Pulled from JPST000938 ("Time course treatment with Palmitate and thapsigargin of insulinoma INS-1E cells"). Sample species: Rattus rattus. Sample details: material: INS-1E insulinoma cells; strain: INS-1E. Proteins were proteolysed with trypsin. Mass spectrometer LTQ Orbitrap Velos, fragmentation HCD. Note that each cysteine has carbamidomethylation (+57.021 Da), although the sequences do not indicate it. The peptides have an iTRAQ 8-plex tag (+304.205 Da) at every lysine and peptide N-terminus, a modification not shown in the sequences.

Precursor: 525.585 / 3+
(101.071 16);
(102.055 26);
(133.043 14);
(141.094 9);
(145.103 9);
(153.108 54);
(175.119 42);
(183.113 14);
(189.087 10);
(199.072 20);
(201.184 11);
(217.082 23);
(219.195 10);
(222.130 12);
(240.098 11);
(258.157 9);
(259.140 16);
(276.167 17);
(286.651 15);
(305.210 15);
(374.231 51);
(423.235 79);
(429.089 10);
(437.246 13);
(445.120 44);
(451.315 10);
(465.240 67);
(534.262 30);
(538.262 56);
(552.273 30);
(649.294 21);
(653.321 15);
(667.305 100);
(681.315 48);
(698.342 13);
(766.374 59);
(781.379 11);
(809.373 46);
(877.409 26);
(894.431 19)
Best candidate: CSEQVEDFTR (0.99)
Cleavages seen: 9 of 9; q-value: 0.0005; Neutral mass: 1573.733 Da; Order not fixed by the main ion series: none
Labelled peaks: Imm-Q = 101.071, Imm-E = 102.055, Imm-C(cam) = 133.043, y_1 = 175.119, internal-SE-CO = 189.087, internal-SE-H2O = 199.072, internal-SE = 217.082, y_2-H2O = 258.157, y_2-NH3 = 259.140, y_2 = 276.167, intact tag = 305.210, y_3 = 423.235, a_1 = 437.246, b_1 = 465.240, b_2-H2O = 534.262, y_4 = 538.262, b_2 = 552.273, y_5-H2O = 649.294, a_3 = 653.321, y_5 = 667.305, b_3 = 681.315, y_6 = 766.374, a_4 = 781.379, b_4 = 809.373, y_7-NH3 = 877.409, y_7 = 894.431